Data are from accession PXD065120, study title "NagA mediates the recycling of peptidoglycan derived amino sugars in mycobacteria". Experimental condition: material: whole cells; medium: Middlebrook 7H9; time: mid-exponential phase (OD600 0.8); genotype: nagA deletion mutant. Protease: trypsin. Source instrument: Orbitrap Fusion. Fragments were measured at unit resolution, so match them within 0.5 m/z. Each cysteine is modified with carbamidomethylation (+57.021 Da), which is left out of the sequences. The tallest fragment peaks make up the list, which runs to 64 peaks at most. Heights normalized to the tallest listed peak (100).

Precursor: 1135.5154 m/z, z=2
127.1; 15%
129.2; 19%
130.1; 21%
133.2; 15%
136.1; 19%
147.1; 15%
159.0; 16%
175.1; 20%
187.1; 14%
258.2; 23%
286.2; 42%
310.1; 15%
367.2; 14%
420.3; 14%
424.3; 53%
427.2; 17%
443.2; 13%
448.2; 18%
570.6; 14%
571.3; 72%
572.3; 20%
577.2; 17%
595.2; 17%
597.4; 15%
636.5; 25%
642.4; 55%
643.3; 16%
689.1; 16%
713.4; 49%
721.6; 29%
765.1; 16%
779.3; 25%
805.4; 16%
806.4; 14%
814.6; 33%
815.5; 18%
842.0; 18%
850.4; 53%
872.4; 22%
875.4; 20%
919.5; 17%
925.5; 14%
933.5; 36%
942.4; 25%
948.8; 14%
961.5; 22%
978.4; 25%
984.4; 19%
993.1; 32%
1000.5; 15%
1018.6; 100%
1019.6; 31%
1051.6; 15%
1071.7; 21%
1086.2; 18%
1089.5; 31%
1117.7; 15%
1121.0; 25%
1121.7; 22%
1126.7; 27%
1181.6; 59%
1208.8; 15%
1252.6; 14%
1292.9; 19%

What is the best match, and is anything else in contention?
  VWTNCYHQYPAHAAFGGYK (secure, 99%)

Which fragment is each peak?
147.1 [y1] | 310.1 [y2] | 367.2 [y3] | 424.3 [y4] | 571.3 [y5] | 642.4 [y6] | 713.4 [y7] | 850.4 [y8] | 1018.6 [y10] | 1181.6 [y11] | 942.4 [y16++] | 993.1 [y17++] | 1086.2 [y18++] | 286.2 [b2] | 961.5 [b7] | 1089.5 [b8] | 1252.6 [b9] | 779.3 [b12++] | 129.2 [y1-H2O] | 130.1 [y1-NH3] | 258.2 [a2] | 933.5 [a7] | 1126.7 [precursor-H2O++] | 136.1 [imm Y] | 159.0 [imm W] | 572.3 [y5 isotope] | 1019.6 [y10 isotope]

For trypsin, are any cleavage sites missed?
No site was missed.